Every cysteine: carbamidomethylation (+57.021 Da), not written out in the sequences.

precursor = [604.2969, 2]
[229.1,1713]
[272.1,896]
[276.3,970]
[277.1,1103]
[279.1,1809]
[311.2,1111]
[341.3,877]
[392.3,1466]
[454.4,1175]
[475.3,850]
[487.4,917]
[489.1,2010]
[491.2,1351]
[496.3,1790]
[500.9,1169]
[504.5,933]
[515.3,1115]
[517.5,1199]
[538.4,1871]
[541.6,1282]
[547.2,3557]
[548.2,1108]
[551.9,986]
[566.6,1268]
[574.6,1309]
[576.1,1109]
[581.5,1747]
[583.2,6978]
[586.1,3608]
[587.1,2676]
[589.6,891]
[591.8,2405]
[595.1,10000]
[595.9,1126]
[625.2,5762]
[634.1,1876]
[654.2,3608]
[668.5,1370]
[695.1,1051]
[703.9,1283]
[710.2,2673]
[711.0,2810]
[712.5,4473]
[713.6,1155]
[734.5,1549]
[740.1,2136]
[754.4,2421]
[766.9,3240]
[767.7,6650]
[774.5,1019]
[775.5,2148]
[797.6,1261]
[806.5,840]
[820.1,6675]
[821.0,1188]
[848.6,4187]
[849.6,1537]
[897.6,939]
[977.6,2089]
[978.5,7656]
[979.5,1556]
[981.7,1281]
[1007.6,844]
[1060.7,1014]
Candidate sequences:
  VQLLEEGQYE (confidence 0.98)
Mods: none | Precursor error: +2.0 ppm | Matched intensity: 27% | Termini: one end was not made by the enzyme
Assignments: 311.2 is y2, 496.3 is y4, 625.2 is y5, 754.4 is y6, 341.3 is b3, 454.4 is b4, 583.2 is b5, 712.5 is b6, 897.6 is b8, 1060.7 is b9, 595.1 is precursor-H2O++, 713.6 is b6 isotope

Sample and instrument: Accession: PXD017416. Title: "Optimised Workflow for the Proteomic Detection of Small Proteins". The material is from Bacillus subtilis subsp. subtilis str. 168. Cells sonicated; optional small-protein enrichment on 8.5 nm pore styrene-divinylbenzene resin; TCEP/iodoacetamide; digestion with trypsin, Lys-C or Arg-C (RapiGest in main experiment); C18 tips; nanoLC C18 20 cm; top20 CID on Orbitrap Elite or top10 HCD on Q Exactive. Recorded for this sample: strain: 168 trp+; material: cells; extract: trypsin digest; method: LTQ Orbitrap Elite, CID. Digest: trypsin. Fragmented by CID. Fragment masses are of low resolution, good to about 0.5 m/z.